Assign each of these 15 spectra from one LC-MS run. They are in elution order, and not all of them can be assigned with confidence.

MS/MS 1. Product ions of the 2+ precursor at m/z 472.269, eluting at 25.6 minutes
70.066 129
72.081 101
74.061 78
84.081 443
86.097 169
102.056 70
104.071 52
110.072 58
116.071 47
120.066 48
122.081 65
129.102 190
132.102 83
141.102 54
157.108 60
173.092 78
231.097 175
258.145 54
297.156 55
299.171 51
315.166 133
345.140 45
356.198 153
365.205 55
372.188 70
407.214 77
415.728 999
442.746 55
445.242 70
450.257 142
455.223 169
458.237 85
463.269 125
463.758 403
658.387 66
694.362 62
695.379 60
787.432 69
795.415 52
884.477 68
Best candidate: RETAPRTI, probability 99%
Explained intensity: 31%
Fragment annotation: y1 132.10; y6 658.39; y7 787.43; b4 458.24; b6^2 356.20; b6-NH3 694.36; b7-NH3 795.42; parent-H2O^2 463.27; parent-NH3^2 463.76; Imm-P 70.07; Imm-T 74.06; Imm-L/I 86.10; Imm-E 102.06

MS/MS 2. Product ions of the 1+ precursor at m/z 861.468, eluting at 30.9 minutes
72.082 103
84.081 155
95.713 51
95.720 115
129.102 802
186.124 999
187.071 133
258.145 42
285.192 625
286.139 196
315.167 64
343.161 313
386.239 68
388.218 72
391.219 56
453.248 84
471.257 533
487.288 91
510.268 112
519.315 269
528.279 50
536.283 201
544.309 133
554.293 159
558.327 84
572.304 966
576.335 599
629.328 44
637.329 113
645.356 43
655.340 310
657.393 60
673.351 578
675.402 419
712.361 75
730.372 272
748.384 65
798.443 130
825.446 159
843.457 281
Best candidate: GEVGKTTGI, probability 99%
Explained intensity: 80%
Fragment annotation: y4 391.22; y5 519.32; y6 576.34; y7 675.40; b2 187.07; b3 286.14; b4 343.16; b5 471.26; b6 572.30; b7 673.35; b8 730.37; y6-H2O 558.33; y7-H2O 657.39; b5-H2O 453.25; b6-H2O 554.29; b7-H2O 655.34; b8-H2O 712.36; a3 258.15; a4 315.17; a6 544.31; a7 645.36; parent-H2O 843.46; int(GK) 186.12; int(VGK) 285.19; int(VGKT) 386.24; int(GKTT) 388.22; Imm-V 72.08; Imm-K-NH3 84.08

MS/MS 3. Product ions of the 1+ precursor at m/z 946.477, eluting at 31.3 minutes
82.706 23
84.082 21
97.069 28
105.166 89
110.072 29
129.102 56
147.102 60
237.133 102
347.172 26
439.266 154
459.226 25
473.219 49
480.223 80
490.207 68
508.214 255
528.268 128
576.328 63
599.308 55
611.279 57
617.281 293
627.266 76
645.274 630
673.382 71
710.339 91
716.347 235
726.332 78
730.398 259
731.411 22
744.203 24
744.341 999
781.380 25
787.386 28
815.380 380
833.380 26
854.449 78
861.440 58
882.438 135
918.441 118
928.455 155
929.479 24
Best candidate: SEGPHHVAL, probability 99%
Explained intensity: 76%
Fragment annotation: y4 439.27; y5 576.33; y6 673.38; y7 730.40; b5 508.21; b6 645.27; b7 744.34; b8 815.38; b5-H2O 490.21; b6-H2O 627.27; b7-H2O 726.33; a5 480.22; a6 617.28; a7 716.35; a8 787.39; parent-H2O 928.46; int(HV) 237.13; Imm-H 110.07

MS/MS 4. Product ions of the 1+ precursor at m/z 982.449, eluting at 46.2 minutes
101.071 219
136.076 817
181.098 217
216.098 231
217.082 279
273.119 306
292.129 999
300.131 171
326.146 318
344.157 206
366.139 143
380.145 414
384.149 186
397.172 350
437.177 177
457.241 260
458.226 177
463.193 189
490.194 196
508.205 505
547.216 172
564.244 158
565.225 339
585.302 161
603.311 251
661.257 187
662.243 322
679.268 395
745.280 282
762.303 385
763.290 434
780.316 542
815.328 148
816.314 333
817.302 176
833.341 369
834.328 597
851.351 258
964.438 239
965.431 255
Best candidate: TDYQGNTAL, probability 99%
Explained intensity: 78%
Fragment annotation: y6 603.31; b2 217.08; b3 380.15; b4 508.21; b5 565.23; b6 679.27; b7 780.32; b8 851.35; y5-H2O 457.24; y5-NH3 458.23; y6-H2O 585.30; b4-H2O 490.19; b5-H2O 547.22; b6-H2O 661.26; b6-NH3 662.24; b7-H2O 762.30; b7-NH3 763.29; b8-H2O 833.34; b8-NH3 834.33; parent-H2O 964.44; int(NT) 216.10; int(GNT) 273.12; int(YQ) 292.13; int(QGN) 300.13; int(GNTA) 344.16; int(YQGN) 463.19; Imm-Q 101.07; Imm-Y 136.08

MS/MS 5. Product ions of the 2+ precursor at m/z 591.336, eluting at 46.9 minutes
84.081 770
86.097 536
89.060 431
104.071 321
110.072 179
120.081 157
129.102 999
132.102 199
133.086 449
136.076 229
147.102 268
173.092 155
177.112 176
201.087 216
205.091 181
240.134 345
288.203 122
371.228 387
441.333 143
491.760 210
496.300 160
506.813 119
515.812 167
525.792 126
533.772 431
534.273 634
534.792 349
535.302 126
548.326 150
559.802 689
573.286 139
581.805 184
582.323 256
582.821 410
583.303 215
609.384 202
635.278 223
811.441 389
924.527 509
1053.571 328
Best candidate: KELSDIAHRI, probability 99%
Explained intensity: 39%
Fragment annotation: y1 132.10; y2 288.20; y4 496.30; y5 609.38; y7 811.44; y8 924.53; y9 1053.57; b3 371.23; b5 573.29; b9^2 525.79; b2-H2O 240.13; parent-NH3^2 582.82; Imm-K-NH3 84.08; Imm-L/I 86.10; Imm-H 110.07

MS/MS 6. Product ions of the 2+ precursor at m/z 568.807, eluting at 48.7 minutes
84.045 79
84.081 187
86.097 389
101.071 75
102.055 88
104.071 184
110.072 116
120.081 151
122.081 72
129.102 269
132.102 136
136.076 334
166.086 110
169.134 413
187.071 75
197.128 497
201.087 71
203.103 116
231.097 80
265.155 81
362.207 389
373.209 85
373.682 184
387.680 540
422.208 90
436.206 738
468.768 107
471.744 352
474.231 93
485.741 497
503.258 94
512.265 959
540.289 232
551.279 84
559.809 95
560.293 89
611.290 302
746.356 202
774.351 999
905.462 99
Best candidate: AERESIYRL, probability 60% / AERESLYRL, probability 10%
Fragment annotation, taking the likeliest candidate: y1 132.10; y7^2 468.77; b2 201.09; b8^2 503.26; parent-H2O^2 559.81; parent-NH3^2 560.29; Imm-E-H2O 84.05; Imm-L/I 86.10; Imm-E 102.06; Imm-Y 136.08
Likely co-fragmented peptide: TESRHYPVF [z=2] - y1 166.09; b2 231.10; y2 265.16; y3 362.21; b4 474.23; b5 611.29; b6 774.35; y7 905.46

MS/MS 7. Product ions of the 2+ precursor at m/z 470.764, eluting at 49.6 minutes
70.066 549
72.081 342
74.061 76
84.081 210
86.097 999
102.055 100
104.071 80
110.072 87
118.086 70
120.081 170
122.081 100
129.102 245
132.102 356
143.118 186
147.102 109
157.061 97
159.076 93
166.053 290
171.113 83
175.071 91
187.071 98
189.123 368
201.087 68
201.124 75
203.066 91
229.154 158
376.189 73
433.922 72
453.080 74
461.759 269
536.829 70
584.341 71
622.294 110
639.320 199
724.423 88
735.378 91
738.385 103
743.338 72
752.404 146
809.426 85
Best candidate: QERPGAIGL, probability 90%
Explained intensity: 50%
Fragment annotation: y1 132.10; y2 189.12; b6 639.32; b7 752.40; b8 809.43; y2-H2O 171.11; b6-NH3 622.29; b7-NH3 735.38; parent-H2O^2 461.76; Imm-P 70.07; Imm-L/I 86.10; Imm-E 102.06

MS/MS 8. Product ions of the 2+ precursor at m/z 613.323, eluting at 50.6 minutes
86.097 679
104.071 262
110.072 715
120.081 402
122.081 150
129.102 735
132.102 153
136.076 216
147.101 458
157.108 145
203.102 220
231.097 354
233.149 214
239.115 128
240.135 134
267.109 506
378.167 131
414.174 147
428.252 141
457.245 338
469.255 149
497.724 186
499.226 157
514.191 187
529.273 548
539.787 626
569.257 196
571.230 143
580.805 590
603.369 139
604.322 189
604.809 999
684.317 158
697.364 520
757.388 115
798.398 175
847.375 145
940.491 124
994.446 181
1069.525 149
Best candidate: REKDVERFF, probability 90%
Explained intensity: 30%
Fragment annotation: y3 469.26; y5 697.36; y7 940.49; y8 1069.53; b4 529.27; b6 757.39; b7^2 457.25; parent-H2O^2 604.32; parent-NH3^2 604.81; Imm-F 120.08

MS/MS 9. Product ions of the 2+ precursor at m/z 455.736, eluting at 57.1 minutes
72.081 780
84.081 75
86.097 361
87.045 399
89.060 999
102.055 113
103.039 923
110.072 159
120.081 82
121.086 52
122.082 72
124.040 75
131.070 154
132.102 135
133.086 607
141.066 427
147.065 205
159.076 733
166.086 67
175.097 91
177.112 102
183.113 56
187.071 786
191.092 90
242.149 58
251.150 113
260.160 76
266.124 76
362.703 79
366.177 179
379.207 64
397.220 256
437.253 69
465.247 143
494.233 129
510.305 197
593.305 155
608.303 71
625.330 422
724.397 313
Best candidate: GEVDLHQL, probability 99%
Explained intensity: 53%
Fragment annotation: y1 132.10; y2 260.16; y3 397.22; y4 510.31; y5 625.33; y6 724.40; y6^2 362.70; b2 187.07; y2-H2O 242.15; y3-H2O 379.21; y5-NH3 608.30; a2 159.08; int(LH) 251.15; int(HQ) 266.12; int(DLH) 366.18; int(VDLH) 465.25; int(DLHQ) 494.23; Imm-V 72.08; Imm-L/I 86.10; Imm-E 102.06; Imm-H 110.07

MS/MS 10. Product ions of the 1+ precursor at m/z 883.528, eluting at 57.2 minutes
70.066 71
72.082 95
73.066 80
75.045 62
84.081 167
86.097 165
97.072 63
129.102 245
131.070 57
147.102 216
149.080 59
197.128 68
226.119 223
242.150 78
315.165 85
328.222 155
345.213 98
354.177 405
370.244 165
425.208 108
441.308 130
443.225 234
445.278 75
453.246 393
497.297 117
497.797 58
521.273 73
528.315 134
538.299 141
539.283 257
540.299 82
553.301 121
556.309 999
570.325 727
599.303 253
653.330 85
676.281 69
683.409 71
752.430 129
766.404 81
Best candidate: GEKQLPVL, probability 99%
Explained intensity: 42%
Fragment annotation: y3 328.22; y4 441.31; b3 315.17; b4 443.23; b5 556.31; b7 752.43; b5-H2O 538.30; b5-NH3 539.28; a5 528.32; int(KQL) 370.24; Imm-P 70.07; Imm-V 72.08; Imm-K-NH3 84.08; Imm-L/I 86.10
Likely co-fragmented peptide: AEIPQQVV [z=1] - y3 345.21; y5 570.33; y6 683.41; b7 766.40

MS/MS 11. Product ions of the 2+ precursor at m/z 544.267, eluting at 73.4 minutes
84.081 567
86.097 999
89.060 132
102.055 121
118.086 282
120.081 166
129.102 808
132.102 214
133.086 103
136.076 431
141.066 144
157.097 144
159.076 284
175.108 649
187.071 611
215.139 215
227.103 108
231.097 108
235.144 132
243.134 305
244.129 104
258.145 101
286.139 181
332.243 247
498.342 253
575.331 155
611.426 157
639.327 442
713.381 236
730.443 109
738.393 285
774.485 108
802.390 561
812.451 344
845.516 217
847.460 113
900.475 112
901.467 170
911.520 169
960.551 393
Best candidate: GEVYGM[+15.9949]IRF, probability 90%
Explained intensity: 41%
Fragment annotation: y5 639.33; y6 802.39; y7 901.47; b2 187.07; b3 286.14; y5-CH4SO 575.33; y6-CH4SO 738.39; a2 159.08; a3 258.15; Imm-L/I 86.10; Imm-E 102.06; Imm-F 120.08; Imm-Y 136.08
Likely co-fragmented peptide: KDAYLPLRL [z=2] - y1 132.10; b2 244.13; y4 498.34; y5 611.43; y6 774.49; y8 960.55

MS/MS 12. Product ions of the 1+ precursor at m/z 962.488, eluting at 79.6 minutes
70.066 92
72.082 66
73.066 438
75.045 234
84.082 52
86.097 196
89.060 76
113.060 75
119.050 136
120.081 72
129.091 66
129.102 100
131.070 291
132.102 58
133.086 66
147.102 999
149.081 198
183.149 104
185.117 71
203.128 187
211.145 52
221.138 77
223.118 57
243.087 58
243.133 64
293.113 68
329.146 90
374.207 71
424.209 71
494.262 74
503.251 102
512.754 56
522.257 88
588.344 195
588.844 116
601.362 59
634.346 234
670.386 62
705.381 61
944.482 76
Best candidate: QEAPIYEL, probability 98%
Explained intensity: 19%
Fragment annotation: y1 132.10; y3 424.21; y5 634.35; y6 705.38; b3 329.15; y2-H2O 243.13; b5-NH3 522.26; parent-H2O 944.48; Imm-P 70.07; Imm-L/I 86.10

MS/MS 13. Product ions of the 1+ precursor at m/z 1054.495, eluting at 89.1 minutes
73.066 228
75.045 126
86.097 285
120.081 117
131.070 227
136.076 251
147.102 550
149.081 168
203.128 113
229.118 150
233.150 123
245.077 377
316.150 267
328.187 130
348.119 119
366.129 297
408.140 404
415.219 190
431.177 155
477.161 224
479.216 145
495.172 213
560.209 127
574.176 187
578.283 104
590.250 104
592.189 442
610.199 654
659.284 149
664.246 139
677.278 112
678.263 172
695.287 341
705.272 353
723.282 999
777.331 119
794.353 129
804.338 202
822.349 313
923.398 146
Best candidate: DEYSDLVTL, probability 99%
Explained intensity: 70%
Fragment annotation: y2 233.15; b2 245.08; b3 408.14; b4 495.17; b5 610.20; b6 723.28; b7 822.35; b8 923.40; b4-H2O 477.16; b5-H2O 592.19; b6-H2O 705.27; b7-H2O 804.34; a6 695.29; a7 794.35; int(DL) 229.12; int(SDL) 316.15; int(DLV) 328.19; int(YSD-H2O) 348.12; int(YSD) 366.13; int(SDLV) 415.22; int(YSDL) 479.22; Imm-L/I 86.10; Imm-Y 136.08

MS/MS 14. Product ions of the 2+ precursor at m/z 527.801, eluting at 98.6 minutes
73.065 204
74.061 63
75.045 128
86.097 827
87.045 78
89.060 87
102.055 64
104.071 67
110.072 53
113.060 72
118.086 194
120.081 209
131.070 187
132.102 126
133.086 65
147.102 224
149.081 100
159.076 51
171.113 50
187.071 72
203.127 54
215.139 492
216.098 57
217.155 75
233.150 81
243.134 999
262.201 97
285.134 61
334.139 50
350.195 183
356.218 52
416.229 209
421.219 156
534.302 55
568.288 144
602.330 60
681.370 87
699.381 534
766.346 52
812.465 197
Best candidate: LELPSVHFL, probability 99%
Explained intensity: 67%
Fragment annotation: y1 132.10; y3 416.23; y5 602.33; y6 699.38; y6^2 350.20; y7 812.47; b2 243.13; b3 356.22; y6-H2O 681.37; a2 215.14; int(HF) 285.13; int(PSVH) 421.22; int(PSVHF) 568.29; Imm-L/I 86.10; Imm-E 102.06; Imm-H 110.07; Imm-F 120.08

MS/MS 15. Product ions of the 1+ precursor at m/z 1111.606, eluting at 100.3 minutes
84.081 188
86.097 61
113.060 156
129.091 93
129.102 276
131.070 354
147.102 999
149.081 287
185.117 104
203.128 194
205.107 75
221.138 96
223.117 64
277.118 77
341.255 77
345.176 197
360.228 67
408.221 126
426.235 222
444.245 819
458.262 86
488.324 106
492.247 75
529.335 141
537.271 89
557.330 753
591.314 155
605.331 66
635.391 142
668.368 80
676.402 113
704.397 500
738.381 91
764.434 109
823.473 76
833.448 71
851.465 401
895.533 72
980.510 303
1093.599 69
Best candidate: SEKVIFFEL, probability 99%
Explained intensity: 56%
Fragment annotation: y5 668.37; y7 895.53; b3 345.18; b4 444.25; b5 557.33; b6 704.40; b7 851.47; b8 980.51; y4-H2O 537.27; b4-H2O 426.24; b7-H2O 833.45; a5 529.34; a6 676.40; a7 823.47; parent-H2O 1093.60; int(FE) 277.12; int(KVI) 341.26; int(VIF) 360.23; int(KVIF) 488.32; Imm-K-NH3 84.08; Imm-L/I 86.10

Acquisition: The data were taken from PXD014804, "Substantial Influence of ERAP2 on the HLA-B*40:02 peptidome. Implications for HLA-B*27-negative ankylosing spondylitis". Biological source: Homo sapiens. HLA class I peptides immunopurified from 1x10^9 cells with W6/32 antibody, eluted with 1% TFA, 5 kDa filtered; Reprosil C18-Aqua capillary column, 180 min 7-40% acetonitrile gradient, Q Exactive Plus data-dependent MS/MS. The sample: strain: HMy2.C1R transfected with HLA-B*40:02; material: B lymphoblastoid cells; extract: HLA class I-bound peptides (W6/32 immunoaffinity, acid elution). Note that the peptides were measured with no protease digestion. Fragmentation used: HCD.